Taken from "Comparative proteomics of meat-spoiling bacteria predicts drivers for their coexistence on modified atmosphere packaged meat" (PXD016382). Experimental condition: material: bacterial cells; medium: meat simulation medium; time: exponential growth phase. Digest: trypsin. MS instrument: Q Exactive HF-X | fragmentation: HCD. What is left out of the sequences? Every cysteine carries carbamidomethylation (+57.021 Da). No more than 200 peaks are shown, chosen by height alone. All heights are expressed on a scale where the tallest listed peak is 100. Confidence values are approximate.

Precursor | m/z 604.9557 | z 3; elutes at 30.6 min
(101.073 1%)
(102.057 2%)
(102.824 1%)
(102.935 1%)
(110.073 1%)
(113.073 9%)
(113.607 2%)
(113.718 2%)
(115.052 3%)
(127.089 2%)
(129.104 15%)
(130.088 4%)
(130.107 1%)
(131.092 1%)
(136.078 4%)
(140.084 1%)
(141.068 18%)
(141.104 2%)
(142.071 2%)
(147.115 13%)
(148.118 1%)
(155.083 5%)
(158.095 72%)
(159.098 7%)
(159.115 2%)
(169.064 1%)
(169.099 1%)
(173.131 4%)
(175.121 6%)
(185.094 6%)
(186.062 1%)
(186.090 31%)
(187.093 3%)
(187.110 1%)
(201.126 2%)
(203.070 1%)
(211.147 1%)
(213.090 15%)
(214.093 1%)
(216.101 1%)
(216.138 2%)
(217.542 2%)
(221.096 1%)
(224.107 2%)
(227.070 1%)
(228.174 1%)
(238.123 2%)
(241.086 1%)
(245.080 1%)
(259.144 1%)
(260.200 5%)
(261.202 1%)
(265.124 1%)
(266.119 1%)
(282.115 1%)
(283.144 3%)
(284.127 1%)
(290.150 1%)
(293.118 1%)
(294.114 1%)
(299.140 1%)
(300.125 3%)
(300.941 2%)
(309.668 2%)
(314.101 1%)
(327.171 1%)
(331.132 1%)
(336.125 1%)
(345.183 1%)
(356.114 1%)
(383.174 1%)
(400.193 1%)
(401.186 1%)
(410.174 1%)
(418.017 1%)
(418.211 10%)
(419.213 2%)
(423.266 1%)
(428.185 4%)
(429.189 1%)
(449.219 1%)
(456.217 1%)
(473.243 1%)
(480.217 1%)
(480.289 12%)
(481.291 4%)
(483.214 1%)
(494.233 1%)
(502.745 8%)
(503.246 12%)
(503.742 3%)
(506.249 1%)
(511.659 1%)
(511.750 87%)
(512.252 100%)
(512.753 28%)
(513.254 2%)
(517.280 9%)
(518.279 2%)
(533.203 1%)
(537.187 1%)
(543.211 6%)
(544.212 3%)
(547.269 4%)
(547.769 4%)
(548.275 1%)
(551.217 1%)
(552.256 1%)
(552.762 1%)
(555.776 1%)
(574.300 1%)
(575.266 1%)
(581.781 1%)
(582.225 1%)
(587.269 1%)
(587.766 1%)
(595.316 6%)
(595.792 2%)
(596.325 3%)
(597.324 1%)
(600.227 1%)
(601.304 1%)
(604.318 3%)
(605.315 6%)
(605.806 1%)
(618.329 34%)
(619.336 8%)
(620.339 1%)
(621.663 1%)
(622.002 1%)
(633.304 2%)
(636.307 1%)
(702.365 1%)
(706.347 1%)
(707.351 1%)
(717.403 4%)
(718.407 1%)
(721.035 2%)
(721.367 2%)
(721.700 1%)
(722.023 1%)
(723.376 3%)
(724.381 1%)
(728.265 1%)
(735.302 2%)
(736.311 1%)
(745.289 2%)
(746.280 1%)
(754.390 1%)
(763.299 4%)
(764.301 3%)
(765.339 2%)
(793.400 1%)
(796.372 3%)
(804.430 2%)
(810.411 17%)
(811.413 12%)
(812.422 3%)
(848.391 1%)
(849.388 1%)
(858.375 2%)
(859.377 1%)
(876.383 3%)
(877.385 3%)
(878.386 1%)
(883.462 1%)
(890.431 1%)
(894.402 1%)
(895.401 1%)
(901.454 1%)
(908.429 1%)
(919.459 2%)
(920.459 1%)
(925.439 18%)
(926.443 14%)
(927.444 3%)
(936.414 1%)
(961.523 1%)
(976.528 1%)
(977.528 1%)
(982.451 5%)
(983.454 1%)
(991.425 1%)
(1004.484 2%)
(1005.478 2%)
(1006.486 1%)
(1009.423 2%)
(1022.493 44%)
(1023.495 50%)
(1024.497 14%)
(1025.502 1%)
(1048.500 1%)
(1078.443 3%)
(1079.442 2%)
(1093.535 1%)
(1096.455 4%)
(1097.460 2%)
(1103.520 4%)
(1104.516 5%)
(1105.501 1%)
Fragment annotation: immonium Q (101.073), immonium E (102.057), immonium Y (136.078), y1-NH3 (158.095), y1-NH3 isotope (159.098), y1 (175.121), b2 (216.138), y4^2+ (259.144), y2 (290.150), y5^2+ (309.668), b3-H2O (327.171), b3 (345.183), y3-NH3 (401.186), y3 (418.211), y3 isotope (419.213), b4-NH3 (456.217), b4 (473.243), y4 (517.280), y4 isotope (518.279), int. YEED (537.187), y5-NH3 (601.304), y5 (618.329), y5 isotope (619.336), y5 2nd isotope (620.339), b5 (636.307), y6 (717.403), y6 isotope (718.407), y7 (804.430), b7-H2O (876.383), b7-H2O isotope (877.385), b7-H2O 2nd isotope (878.386), b7 (894.402), b7 isotope (895.401), y8-H2O (901.454), y8 (919.459), y8 isotope (920.459), b8-H2O (991.425), b8 (1009.423), y9 (1048.500), b9-H2O (1078.443), b9-H2O isotope (1079.442), b9 (1096.455), b9 isotope (1097.460)
Top hit: SKEQYEEDSVTVQDR [99%]
Modifications: none | Molecular formula: C74H117N21O32 | Calculated mass: 1811.8174 Da | Precursor error: +15.4 ppm | Bonds covered: 13 of 14 | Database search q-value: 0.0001 | Precursor neutral mass: 1811.845 Da | Residues whose order the peaks leave open: S1-K2
Apparently also in the isolation window: NAPDSQDGYIK/2 at m/z 604.29, with y1 (147.115), b2 (186.090), y2 (260.200), b3 (283.144), y3 (423.266), y4 (480.289), y5 (595.316), y6 (723.376), y7 (810.411), y8 (925.439), y9 (1022.493), y10 (1093.535)